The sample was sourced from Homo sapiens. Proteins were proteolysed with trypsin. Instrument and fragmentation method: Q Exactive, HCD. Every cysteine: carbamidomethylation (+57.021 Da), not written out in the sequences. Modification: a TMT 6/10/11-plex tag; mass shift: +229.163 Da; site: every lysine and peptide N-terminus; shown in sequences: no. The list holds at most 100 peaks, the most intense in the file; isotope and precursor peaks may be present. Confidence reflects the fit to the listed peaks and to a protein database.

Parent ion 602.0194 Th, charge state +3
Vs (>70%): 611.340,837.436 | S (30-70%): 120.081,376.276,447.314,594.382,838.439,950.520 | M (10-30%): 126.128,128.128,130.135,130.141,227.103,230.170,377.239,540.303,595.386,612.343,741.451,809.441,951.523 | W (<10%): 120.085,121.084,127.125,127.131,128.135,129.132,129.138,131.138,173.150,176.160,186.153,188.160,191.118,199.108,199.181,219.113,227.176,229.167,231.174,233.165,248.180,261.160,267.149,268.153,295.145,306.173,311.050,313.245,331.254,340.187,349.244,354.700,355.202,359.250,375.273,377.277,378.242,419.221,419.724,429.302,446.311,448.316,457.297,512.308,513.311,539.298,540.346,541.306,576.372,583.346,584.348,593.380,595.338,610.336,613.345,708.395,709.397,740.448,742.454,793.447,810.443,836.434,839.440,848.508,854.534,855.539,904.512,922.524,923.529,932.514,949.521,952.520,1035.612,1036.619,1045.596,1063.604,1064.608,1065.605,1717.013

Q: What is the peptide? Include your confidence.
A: FYAPELLFFAK (confidence 99%)

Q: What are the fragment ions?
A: 376.276 y1, 447.314 y2, 594.382 y3, 741.451 y4, 854.534 y5, 377.239 b1, 540.303 b2, 611.340 b3, 708.395 b4, 837.436 b5, 950.520 b6, 1063.604 b7, 359.250 y1-17, 429.302 y2-18, 576.372 y3-18, 932.514 b6-18, 1045.596 b7-18, 349.244 a1, 512.308 a2, 583.346 a3, 809.441 a5, 922.524 a6, 1035.612 a7, 191.118 internal FA-28, 199.108 internal PE-28, 199.181 internal LL-28, 219.113 internal FA, 227.103 internal PE, 227.176 internal LL, 233.165 internal LF-28, 261.160 internal LF, 267.149 internal FF-28, 295.145 internal FF, 340.187 internal PEL, 120.081 imm(F), 230.170 tag ion, 126.128 reporter ion, 127.125 reporter ion, 127.131 reporter ion, 128.128 reporter ion, 128.135 reporter ion, 129.132 reporter ion, 129.138 reporter ion, 130.135 reporter ion, 130.141 reporter ion, 131.138 reporter ion, 121.084 imm(F) M+1, 231.174 tag ion M+1, 268.153 internal FF-28 M+1, 377.277 y1 M+1, 378.242 b1 M+1, 448.316 y2 M+1, 513.311 a2 M+1, 541.306 b2 M+1, 584.348 a3 M+1, 595.386 y3 M+1, 612.343 b3 M+1, 613.345 b3 M+2, 709.397 b4 M+1, 742.454 y4 M+1, 810.443 a5 M+1, 838.439 b5 M+1, 839.440 b5 M+2, 855.539 y5 M+1, 923.529 a6 M+1, 951.523 b6 M+1, 952.520 b6 M+2, 1036.619 a7 M+1, 1064.608 b7 M+1, 1065.605 b7 M+2

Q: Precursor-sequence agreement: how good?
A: The theoretical m/z is 602.0198, which gives an error of -0.7 ppm.

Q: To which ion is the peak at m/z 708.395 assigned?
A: Ion b4 is the peak at m/z 708.395: the first 4 residues (FYAP), charge 1+.

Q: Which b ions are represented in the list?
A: b1, b2, b3, b4, b5, b6 and b7.